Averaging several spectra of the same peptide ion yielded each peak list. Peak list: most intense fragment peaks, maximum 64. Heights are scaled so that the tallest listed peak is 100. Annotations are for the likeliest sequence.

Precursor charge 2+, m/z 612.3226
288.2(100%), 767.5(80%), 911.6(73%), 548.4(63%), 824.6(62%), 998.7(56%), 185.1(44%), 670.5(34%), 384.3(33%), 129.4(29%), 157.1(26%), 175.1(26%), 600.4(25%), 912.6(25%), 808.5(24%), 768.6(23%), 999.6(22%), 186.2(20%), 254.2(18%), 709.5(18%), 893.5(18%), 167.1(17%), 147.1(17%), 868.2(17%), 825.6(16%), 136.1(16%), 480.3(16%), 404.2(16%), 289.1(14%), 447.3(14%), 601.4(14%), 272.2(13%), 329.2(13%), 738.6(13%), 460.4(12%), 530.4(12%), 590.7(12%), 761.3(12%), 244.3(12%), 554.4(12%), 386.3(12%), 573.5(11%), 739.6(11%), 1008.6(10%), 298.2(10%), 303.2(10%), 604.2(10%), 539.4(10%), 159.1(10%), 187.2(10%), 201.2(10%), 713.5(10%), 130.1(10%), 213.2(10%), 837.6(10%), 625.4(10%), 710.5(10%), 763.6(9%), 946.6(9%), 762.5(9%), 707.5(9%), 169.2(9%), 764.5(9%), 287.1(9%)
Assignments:
  175.1 y1 +R
  288.2 y2 +I
  460.4 y4 +GD
  573.5 y5 +I
  670.5 y6 +P
  767.5 y7 +P
  384.3 y7^2+
  824.6 y8 +G
  911.6 y9 +S
  998.7 y10 +S
  548.4 y11^2+ +P
  554.4 b7
  386.3 y3-17
  768.6 y7 iso1
  825.6 y8 iso1
  912.6 y9 iso1
  999.6 y10 iso1
Interpretation: GAPSSGPPIGDIR
Confidence: 0.99
Also possible: none
Modifications: none
Monoisotopic mass: 1222.6306 Da
Order not fixed by the main ion series: G1-A2, G10-D11

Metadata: Species sampled: Zea mays. Which fragmentation method? HCD. Fragment m/z values are accurate only to about 0.5.